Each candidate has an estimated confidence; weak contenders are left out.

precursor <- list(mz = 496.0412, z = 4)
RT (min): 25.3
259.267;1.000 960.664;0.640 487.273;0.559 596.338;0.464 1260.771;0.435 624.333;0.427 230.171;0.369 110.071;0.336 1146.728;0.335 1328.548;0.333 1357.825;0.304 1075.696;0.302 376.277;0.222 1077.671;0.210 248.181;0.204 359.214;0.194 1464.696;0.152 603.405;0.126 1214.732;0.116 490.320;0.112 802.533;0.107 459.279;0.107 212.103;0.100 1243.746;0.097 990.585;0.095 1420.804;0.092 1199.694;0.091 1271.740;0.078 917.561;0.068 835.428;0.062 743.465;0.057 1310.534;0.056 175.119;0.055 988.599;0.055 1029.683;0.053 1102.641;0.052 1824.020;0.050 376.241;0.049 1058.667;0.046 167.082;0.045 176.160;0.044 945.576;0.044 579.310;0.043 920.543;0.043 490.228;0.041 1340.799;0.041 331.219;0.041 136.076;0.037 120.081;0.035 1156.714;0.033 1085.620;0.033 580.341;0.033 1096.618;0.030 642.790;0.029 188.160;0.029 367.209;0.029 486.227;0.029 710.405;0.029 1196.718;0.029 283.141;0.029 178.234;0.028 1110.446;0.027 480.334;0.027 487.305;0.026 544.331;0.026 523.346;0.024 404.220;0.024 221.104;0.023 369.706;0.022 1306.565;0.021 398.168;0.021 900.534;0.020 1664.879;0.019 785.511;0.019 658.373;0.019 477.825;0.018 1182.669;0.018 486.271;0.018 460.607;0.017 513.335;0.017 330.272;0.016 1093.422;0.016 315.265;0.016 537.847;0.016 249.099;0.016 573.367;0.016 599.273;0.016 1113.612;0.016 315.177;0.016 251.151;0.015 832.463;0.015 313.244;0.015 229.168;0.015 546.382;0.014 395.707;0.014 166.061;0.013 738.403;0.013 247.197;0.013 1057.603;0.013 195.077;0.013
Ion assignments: 110.071 is H immonium, 212.103 is internal PN, 230.171 is whole tag, 283.141 is internal PNA, 331.219 is a1, 359.214 is b1, 376.277 is y1, 398.168 is internal PNAD, 459.279 is a2, 487.273 is b2, 490.320 is y2, 544.331 is internal ADK[TMT6plex], 596.338 is a3, 603.405 is y3, 624.333 is b3, 658.373 is internal NADK[TMT6plex], 835.428 is b5, 960.664 is y4, 1058.667 is y5-NH3, 1075.696 is y5, 1146.728 is y6, 1243.746 is y7-NH3, 1260.771 is y7, 1340.799 is y8-NH3, 1357.825 is y8
Top candidate: [TMT6plex]-EQHPNADK[TMT6plex]LNK[TMT6plex]
ID confidence: almost certain, 99%
Modifications: a TMT 6/10/11-plex tag on the N-terminus, a TMT 6/10/11-plex tag on K8 and a TMT 6/10/11-plex tag on K11 | Mass error: -0.2 ppm | Bond coverage: 10 of 10 | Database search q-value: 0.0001 | Source protein: Phenylalanine--tRNA ligase beta subunit (pheT, P17922) | Location: 55-65 | Residues whose order the peaks leave open: none

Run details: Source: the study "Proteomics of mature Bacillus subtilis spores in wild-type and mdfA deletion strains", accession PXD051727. The material is from Bacillus subtilis PY79. Sample details: strain: PY79; material: mature spores; extract: high pH reversed-phase peptide fraction; fraction: 4. The peptides come from proteins digested with trypsin. For these measurements the instrument was Orbitrap Fusion.